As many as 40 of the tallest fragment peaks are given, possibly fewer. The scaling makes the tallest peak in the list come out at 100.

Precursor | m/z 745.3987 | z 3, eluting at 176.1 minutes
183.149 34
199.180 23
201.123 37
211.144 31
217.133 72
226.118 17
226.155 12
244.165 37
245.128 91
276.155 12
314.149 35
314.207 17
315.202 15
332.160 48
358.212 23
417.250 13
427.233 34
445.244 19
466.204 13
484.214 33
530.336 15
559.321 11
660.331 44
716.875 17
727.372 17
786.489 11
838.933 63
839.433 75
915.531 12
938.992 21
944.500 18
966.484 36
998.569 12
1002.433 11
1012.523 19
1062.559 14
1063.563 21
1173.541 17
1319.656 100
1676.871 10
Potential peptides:
1. LPFSLPFLPQQPQATASLEK, carrying a sodium ion in place of a proton (+21.982 Da) at an undetermined site (prob. 0.40)
Observed mass: 2233.174 Da
Fragment assignments: y9 at 966.484, y12 +PQQ at 1319.656, y12^2+ at 660.331, y13^2+ +L at 716.875, y15 +PF at 1676.871, y15^2+ at 838.933, y17^2+ +SL at 938.992, y18^2+ +F at 1012.523, b2 +LP at 211.144, b3 +F at 358.212, b4 +S at 445.244, b8 at 915.531, b4-H2O at 427.233, a2 at 183.149, a4 at 417.250, int(SL) at 201.123, int(PF-CO) at 217.133, int(PQ) at 226.118, int(PF) at 245.128, int(PFS-H2O) at 314.149, int(PFS) at 332.160, y15^2+ 13C at 839.433

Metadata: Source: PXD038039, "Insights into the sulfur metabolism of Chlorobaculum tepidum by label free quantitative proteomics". Taxon: Chlorobaculum tepidum TLS. The proteins were cleaved with trypsin. Fragmentation = HCD.